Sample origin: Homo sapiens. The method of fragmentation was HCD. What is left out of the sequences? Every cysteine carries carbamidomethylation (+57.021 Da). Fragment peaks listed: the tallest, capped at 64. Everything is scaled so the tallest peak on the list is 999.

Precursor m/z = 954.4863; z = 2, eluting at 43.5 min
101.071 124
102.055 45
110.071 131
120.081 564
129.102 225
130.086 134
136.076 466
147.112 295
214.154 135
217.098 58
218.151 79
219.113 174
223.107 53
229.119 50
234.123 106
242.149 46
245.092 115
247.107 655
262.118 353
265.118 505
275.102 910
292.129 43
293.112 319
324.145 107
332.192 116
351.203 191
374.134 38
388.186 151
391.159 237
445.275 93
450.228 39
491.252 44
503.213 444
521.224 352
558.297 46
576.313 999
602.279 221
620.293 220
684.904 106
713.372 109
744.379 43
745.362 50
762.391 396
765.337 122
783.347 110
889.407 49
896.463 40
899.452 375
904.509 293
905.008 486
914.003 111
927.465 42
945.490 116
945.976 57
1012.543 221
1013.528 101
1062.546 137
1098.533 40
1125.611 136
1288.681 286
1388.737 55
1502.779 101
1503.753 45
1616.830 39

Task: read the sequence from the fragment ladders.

Precursor (2+) at m/z 954.4863: neutral mass 1906.958 Da.

y ladder, read from the C-terminal end, beginning with water plus a proton (19.018):
y1 147.112: +128.094 = K
y3 351.203: +204.091 = a mass that would fit F + G
y5 576.313: +225.110 = a mass that would fit P + Q
y6 762.391: +186.078 = W
y7 899.452: +137.061 = H
y8 1012.543: +113.091 = L/I
y9 1125.611: +113.068 = L/I
y10 1288.681: +163.070 = Y
y12 1502.779: +214.098 = a mass that would fit D + V
Subtract the last y ion from the whole peptide (MH+): 405.19 = an unassigned stretch

The b-ion series, read from the N-terminus, with a start of 1.007 (one proton):
b2 293.112: +292.105 = a mass that would fit E + Y
b4 521.224: +228.112 = a mass that would fit D + L/I, or E + V, or M + P
b5 620.293: +99.069 = V
b6 783.347: +163.054 = Y

Given the precursor mass, the b ion at 293.112 and the y ion at 1502.779 break bonds that are 113.08 apart: L/I
Given the precursor mass, the b ion at 521.224 and the y ion at 1502.779 break bonds that are 115.03 apart: D

Partial sequence: [292.105]LDVYLLHW[225.110][204.091]K. Any L could be I.

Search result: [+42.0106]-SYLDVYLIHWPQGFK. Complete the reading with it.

[+42.0106]-SY weighs 292.106, for the gap of 292.105.
PQ weighs 225.111, for the gap of 225.110.
GF weighs 204.090, for the gap of 204.091.
Peptide mass: 1906.962 Da (calculated).

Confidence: 99%
Peak annotations: y5 (576.313) | b2-18 (275.102) | imm F (120.081) | a2 (265.118) | imm Y (136.076) | b4-18 (503.213) | y6 (762.391) | y7 (899.452) | b4 (521.224) | b2 (293.112) | y1 (147.112) | y10 (1288.681) | y1-18 (129.102) | b5-18 (602.279) | y8 (1012.543) | b5 (620.293) | y3 (351.203) | b3-18 (388.186) | y9 (1125.611) | y1-17 (130.086) | imm H (110.071) | imm Q (101.071) | b6-18 (765.337) | parent-18^2+ (945.490) | b6 (783.347) | int. HW (324.145) | y12 (1502.779) | parent-17^2+ (945.976) | y6-17 (745.362) | int. LD (229.119) | a1 (102.055) | int. YLDV (491.252) | y7^2+ (450.228)